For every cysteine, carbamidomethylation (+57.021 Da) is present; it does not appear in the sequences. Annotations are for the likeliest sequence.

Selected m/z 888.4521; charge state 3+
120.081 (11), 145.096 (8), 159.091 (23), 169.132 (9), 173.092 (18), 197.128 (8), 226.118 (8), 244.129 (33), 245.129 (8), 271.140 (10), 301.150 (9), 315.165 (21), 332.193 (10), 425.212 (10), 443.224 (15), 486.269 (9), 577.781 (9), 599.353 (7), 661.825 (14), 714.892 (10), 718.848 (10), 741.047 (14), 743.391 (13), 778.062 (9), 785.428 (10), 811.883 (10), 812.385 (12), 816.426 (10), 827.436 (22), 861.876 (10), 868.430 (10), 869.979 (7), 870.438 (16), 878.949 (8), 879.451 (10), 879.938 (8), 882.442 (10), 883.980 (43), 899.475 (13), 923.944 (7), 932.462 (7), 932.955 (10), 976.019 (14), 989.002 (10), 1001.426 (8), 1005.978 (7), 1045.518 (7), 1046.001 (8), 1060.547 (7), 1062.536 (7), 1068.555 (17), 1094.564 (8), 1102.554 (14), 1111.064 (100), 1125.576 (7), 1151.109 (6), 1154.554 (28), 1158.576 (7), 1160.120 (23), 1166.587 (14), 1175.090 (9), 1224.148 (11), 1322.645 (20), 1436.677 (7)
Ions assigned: 120.081 (immonium F) | 145.096 (a2) | 159.091 (immonium W) | 173.092 (b2) | 226.118 (b3-H2O) | 244.129 (b3) | 245.129 (PF internal) | 271.140 (AAQ internal) | 301.150 (y6-NH3 2+) | 315.165 (b4) | 425.212 (b5-H2O) | 443.224 (b5) | 486.269 (QPFL internal) | 577.781 (y11 2+) | 599.353 (PFLQL internal) | 661.825 (y13 2+) | 718.848 (y14 2+) | 811.883 (y15 2+) | 812.385 (y15 2+ iso1) | 868.430 (y16 2+) | 882.442 (p-H2O 3+) | 923.944 (y17-NH3 2+) | 932.462 (y17 2+) | 932.955 (y17 2+ iso1) | 989.002 (y18 2+) | 1062.536 (y19 2+) | 1102.554 (y20-NH3 2+) | 1111.064 (y20 2+) | 1154.554 (y11) | 1166.587 (y21-NH3 2+) | 1175.090 (y21 2+) | 1322.645 (y13) | 1436.677 (y14)
Suggested sequence: TAAAQPFLQLWNPAPHTSNGRTGDL
Reliability: 99%
Formula: C118H179N35O36
Precursor mass error: +3.5 ppm
Backbone bonds with an ion: 12 of 24
Measured neutral mass: 2662.334 Da

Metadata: The sample: run type: standard. The data were collected using HCD fragmentation. These are synthetic peptides, not a digest.